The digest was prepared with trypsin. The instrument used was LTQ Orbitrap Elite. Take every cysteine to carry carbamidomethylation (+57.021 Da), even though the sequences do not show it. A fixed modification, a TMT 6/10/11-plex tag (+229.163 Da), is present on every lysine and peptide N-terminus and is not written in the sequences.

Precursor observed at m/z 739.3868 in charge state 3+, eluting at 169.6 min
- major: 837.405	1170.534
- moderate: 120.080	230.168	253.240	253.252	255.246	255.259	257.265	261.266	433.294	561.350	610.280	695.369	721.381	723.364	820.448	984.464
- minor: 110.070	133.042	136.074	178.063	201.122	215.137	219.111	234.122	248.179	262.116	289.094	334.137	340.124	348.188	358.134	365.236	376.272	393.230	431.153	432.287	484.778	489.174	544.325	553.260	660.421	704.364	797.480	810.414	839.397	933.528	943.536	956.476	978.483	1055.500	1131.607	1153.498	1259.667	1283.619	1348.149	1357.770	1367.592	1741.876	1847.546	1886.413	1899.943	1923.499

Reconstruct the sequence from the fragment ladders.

The neutral mass calculated from the precursor m/z 739.3868 and charge 3+ is 2215.139 Da.

With water plus a proton (19.018) as the starting point, the y ladder from the C-terminus reads:
y1 376.272: +357.254 = K(+229.16)
y2 433.294: +57.022 = G
y3 561.350: +128.056 = Q
y4 721.381: +160.031 = C(+57.02)
y5 820.448: +99.067 = V
y6 933.528: +113.080 = L/I
Beyond the last y ion, up to the whole peptide (MH+): 1282.62 = an unassigned stretch

b series, N-terminal end first, starting from the mass of a proton (1.007):
b1 393.230: +392.223 = Y with the terminal +229.16
b2 553.260: +160.030 = C(+57.02)
b3 610.280: +57.020 = G
b4 723.364: +113.084 = L/I
b5 837.405: +114.041 = N
b6 984.464: +147.059 = F
b7 1055.500: +71.036 = A
b8 1170.534: +115.034 = D
b9 1283.619: +113.085 = L/I

Calculated mass 2215.154 Da; matched peptide YCGINFADILVCQGK. Telling L from I takes more than these masses.

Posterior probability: 99%
Fragment annotation: 120.080 imm F; 133.042 imm C(cam); 136.074 imm Y; 219.111 internal-FA; 230.168 whole tag; 234.122 internal-NF-CO; 262.116 internal-NF; 289.094 internal-CQ; 334.137 internal-FAD; 365.236 a1; 376.272 y1; 393.230 b1; 433.294 y2; 544.325 y3-NH3; 553.260 b2; 561.350 y3; 610.280 b3; 695.369 a4; 721.381 y4; 723.364 b4; 820.448 y5; 837.405 b5; 933.528 y6; 956.476 a6; 984.464 b6; 1055.500 b7; 1153.498 b8-NH3; 1170.534 b8; 1283.619 b9